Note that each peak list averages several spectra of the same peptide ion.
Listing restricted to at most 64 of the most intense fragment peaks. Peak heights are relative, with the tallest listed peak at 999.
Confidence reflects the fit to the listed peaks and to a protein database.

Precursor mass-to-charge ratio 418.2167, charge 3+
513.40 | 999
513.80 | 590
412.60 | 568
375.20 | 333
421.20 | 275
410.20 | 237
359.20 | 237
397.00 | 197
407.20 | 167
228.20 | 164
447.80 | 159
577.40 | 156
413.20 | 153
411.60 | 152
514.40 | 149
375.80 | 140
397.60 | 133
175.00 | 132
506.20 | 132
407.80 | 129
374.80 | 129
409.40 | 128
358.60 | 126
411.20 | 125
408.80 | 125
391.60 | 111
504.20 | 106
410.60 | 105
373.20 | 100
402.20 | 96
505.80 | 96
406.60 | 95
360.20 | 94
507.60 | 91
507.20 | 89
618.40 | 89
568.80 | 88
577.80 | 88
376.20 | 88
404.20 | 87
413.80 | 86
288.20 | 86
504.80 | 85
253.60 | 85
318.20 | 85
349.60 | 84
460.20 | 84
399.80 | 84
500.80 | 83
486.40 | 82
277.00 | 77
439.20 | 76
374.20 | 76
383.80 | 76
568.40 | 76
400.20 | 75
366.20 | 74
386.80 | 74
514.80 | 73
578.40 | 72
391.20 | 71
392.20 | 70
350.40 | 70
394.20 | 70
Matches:
* VKFENEM[+15.9949]AIR - very high
Labelled peaks: 513.40 y8++, 375.20 b3 or y6++, 359.20 y3, 228.20 b2, 447.80 b7++, 577.40 y9++, 175.00 y1, 506.20 y4, 504.20 b4, 288.20 y2, 318.20 y5++

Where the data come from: The sample is from Danio rerio. MS2 fragmentation method: CID. Fragment m/z values are accurate only to about 0.5.